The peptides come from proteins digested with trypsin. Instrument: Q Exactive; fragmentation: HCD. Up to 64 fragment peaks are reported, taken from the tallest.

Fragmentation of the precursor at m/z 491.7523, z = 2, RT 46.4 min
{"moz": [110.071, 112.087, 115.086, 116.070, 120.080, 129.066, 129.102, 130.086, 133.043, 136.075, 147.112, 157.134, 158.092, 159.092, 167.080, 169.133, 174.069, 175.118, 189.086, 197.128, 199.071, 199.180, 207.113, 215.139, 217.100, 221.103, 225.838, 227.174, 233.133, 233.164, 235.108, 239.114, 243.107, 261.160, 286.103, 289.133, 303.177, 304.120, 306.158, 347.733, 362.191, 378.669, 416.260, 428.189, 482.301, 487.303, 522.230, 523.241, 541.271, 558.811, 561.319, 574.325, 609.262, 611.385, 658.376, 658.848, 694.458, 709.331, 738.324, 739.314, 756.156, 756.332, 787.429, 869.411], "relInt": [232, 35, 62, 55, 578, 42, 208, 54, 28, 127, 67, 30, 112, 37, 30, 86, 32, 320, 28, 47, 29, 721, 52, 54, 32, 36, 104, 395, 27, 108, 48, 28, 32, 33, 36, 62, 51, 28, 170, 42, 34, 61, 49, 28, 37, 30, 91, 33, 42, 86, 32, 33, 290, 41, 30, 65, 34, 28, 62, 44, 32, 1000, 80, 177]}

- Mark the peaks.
  175.118 is y1; 306.158 is y2; 522.230 is y4; 609.262 is y5; 756.332 is y6; 378.669 is y6²⁺; 869.411 is y7; 227.174 is b2; 158.092 is y1-NH3; 289.133 is y2-NH3; 738.324 is y6-H2O; 199.180 is a2; 207.113 is internal FS-CO; 233.164 is internal LF-CO; 235.108 is internal FS; 261.160 is internal LF; 112.087 is imm R-NH3; 120.080 is imm F

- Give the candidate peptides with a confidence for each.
  ILFSSEMR
Estimated confidence: near certain